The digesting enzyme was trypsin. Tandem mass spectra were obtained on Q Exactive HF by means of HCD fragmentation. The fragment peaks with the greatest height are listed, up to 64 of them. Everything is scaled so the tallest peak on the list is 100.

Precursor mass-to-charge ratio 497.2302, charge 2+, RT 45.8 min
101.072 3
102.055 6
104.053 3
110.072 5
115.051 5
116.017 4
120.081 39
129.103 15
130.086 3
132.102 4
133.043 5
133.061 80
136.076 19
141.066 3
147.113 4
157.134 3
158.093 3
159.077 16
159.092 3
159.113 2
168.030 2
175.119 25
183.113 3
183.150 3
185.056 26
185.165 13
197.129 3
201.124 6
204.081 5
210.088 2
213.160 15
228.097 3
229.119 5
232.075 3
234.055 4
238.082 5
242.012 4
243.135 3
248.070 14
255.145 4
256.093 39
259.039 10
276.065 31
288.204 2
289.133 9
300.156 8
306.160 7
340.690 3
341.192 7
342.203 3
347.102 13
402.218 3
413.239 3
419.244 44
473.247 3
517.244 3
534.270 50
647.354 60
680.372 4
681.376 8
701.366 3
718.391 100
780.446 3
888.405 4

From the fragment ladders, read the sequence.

The neutral mass calculated from the precursor m/z 497.2302 and charge 2+ is 992.446 Da.

y ladder as read from the C-terminus, with water plus a proton (19.018) as the base:
y1 175.119: +156.101 = R
y2 306.160: +131.041 = M
y3 419.244: +113.084 = L/I
y4 534.270: +115.026 = D
y5 647.354: +113.084 = L/I
y6 718.391: +71.037 = A
Whole peptide (MH+) minus the last y ion: 275.06 = perhaps C(+57.02) + D (order unknown)

b ladder, starting at 1.007 for a proton, read from the N-terminus:
b2 276.065: +275.058 = perhaps C(+57.02) + D (order unknown)
b3 347.102: +71.037 = A

Result: <275.058>ALDLMR, incomplete where a mass is shown. L stands for leucine or isoleucine, which have the same mass.

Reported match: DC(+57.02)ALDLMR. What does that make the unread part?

The gap of 275.058 is DC(+57.02), calculated 275.058.
Peptide mass: 992.442 Da (calculated).

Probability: 0.99
What each peak is:
  104.053 immonium M
  133.043 immonium C(cam)
  158.093 y1-NH3
  175.119 y1
  201.124 int. LD-CO
  204.081 int. C(+57.02)A-CO
  229.119 int. LD
  232.075 int. C(+57.02)A
  248.070 a2
  276.065 b2
  289.133 y2-NH3
  300.156 int. ALD
  306.160 y2
  342.203 int. LDL
  347.102 b3
  402.218 y3-NH3
  413.239 int. ALDL
  419.244 y3
  517.244 y4-NH3
  534.270 y4
  647.354 y5
  701.366 y6-NH3
  718.391 y6